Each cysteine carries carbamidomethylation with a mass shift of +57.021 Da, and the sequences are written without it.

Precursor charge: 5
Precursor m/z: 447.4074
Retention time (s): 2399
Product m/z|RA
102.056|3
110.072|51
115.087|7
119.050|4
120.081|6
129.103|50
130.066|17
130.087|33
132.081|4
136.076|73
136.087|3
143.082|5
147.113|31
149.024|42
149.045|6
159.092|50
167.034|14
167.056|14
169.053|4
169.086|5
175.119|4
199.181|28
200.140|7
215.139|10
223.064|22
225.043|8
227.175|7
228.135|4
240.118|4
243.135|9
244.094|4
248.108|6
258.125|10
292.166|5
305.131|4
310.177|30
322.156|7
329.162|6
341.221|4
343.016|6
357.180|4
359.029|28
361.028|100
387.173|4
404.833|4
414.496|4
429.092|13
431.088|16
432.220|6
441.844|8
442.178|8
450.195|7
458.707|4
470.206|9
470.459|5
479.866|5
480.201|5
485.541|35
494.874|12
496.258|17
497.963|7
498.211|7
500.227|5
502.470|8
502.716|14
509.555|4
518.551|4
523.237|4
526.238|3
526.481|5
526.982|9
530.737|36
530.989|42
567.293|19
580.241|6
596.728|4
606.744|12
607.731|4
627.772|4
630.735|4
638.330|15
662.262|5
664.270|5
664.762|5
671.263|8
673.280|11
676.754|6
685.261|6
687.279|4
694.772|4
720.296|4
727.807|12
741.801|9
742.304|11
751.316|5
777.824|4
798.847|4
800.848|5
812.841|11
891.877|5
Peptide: LLENYVIEQCTGHAAWYK with a calcium ion in place of two protons (+37.947 Da); the site is not settled, 0.90
Observed mass: 2232.001 Da
Peak labels: 102.056 -> immonium E, 110.072 -> immonium H, 129.103 -> y1-18, 130.087 -> y1-17, 136.076 -> immonium Y, 147.113 -> y1, 159.092 -> immonium W, 199.181 -> a2, 227.175 -> b2, 240.118 -> y3-17^2, 292.166 -> y2-18, 310.177 -> y2, 329.162 -> AAW internal, 357.180 -> LEN internal, 496.258 -> y3, 567.293 -> y4, 638.330 -> y5, 694.772 -> y11^2, 742.304 -> y12-18^2, 751.316 -> y12^2, 800.848 -> y13^2

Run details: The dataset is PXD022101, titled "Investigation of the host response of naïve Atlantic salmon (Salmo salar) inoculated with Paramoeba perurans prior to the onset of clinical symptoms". The sample was obtained from Salmo salar. Sample conditions: material: blood serum. The enzyme used for digestion was trypsin. Fragment spectra were generated by HCD and measured on Q Exactive.